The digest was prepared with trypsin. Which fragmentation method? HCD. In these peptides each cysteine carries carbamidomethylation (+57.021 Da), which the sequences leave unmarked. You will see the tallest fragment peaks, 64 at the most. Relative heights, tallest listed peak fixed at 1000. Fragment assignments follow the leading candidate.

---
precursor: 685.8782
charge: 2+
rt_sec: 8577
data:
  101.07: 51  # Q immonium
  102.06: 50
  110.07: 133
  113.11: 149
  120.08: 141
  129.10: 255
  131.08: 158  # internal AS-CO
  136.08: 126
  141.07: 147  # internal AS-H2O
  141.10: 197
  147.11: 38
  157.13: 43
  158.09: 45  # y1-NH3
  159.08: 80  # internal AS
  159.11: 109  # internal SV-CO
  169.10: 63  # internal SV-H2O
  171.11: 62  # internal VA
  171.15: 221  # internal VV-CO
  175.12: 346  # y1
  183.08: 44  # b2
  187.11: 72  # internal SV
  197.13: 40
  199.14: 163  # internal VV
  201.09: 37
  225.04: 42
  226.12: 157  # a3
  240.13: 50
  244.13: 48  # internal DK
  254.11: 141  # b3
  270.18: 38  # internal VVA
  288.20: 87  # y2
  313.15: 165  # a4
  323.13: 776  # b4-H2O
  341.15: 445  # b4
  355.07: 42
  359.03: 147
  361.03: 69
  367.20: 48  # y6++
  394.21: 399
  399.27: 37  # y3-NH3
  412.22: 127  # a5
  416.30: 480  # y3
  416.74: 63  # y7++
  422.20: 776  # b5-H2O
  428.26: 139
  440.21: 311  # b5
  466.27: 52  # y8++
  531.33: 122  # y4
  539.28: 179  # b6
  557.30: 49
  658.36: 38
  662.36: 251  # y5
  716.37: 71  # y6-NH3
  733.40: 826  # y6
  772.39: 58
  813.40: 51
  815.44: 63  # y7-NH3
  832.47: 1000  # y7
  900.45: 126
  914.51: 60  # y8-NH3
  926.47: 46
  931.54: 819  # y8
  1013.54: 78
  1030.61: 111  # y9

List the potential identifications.
[Gln->pyro-Glu]-QAASVVVAMDKLR (99%)

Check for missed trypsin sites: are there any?
1: after K11.